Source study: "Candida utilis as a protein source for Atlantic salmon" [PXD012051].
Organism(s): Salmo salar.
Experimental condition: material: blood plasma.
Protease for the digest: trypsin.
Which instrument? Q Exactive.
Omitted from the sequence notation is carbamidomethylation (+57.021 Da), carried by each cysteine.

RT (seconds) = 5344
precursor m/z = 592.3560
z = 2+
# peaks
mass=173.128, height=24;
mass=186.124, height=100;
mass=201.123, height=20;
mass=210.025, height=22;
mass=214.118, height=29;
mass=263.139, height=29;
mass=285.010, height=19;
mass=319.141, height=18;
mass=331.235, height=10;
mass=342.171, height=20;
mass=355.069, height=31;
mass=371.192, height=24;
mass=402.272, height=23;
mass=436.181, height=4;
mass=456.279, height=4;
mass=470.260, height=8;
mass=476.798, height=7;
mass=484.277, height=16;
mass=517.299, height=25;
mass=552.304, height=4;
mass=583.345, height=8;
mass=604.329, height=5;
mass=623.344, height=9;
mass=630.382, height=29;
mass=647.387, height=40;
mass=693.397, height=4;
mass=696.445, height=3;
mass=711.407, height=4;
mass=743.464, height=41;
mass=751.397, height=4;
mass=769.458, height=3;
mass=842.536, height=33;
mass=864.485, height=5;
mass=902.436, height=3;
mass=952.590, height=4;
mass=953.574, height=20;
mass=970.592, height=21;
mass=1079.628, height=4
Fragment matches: 331.235 = y3; 402.272 = y4; 517.299 = y5; 630.382 = y6; 743.464 = y7; 842.536 = y8; 970.592 = y9; 214.118 = b2; 952.590 = y9-H2O; 953.574 = y9-NH3; 476.798 = y9-H2O²⁺; 186.124 = a2; 583.345 = p-H2O²⁺; 371.192 = internal-LDAA
Matches:
- NVQVLLDAAIK	almost certain
Mods: none
Molecular formula: C53H94N14O16
Error: +0.2 ppm
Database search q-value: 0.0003
Organism: Salmo salar
Precursor neutral mass: 1182.697 Da